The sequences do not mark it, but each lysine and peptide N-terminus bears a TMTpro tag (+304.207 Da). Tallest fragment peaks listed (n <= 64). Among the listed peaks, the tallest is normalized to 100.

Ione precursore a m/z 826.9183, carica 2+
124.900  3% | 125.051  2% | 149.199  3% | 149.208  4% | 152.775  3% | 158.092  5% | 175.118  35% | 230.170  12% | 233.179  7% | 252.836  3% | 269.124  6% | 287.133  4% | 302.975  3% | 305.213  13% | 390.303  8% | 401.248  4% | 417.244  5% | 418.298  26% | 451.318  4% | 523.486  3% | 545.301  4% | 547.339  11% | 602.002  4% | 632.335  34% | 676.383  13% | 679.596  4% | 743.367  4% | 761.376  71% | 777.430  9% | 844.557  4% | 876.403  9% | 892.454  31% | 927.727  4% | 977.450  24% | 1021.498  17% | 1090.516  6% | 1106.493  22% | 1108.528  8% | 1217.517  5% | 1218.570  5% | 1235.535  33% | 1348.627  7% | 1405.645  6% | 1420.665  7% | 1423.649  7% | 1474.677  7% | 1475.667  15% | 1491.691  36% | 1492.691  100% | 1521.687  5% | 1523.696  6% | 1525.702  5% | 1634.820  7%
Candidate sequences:
* LEETDESQLER - 99%
Mods: only the fixed ones
Chemical formula: C62[13C]7H114N16[15N]2O28
Theoretical neutral mass: 1651.8225 Da
Precursor mass error: -0.3 ppm
Protein match: Titin (Ttn, A2ASS6)
Position in protein: 1449-1459
Precursor neutral mass: 1651.822 Da
Residues whose order the peaks leave open: L9-E10
Fragment ions:
y1: 175.118
y3: 417.244
y4: 545.301
y5: 632.335
y6: 761.376
y7: 876.403
y8: 977.450
y9: 1106.493
y10: 1235.535
b1: 418.298
b2: 547.339
b3: 676.383
b4: 777.430
b5: 892.454
b6: 1021.498
b7: 1108.528
y1-17: 158.092
y2-17: 287.133
y6-18: 743.367
y10-18: 1217.517
b7-18: 1090.516
b8-18: 1218.570
a1: 390.303
tag ion: 305.213

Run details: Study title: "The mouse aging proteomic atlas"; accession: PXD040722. Sample from Mus musculus. Sample conditions: strain: C57BL/6J; genotype: wild type; mixed in run: ages 6, 15, 24 and 30 months. Enzymatic digestion was performed using trypsin. The spectra were recorded on Orbitrap Fusion Lumos.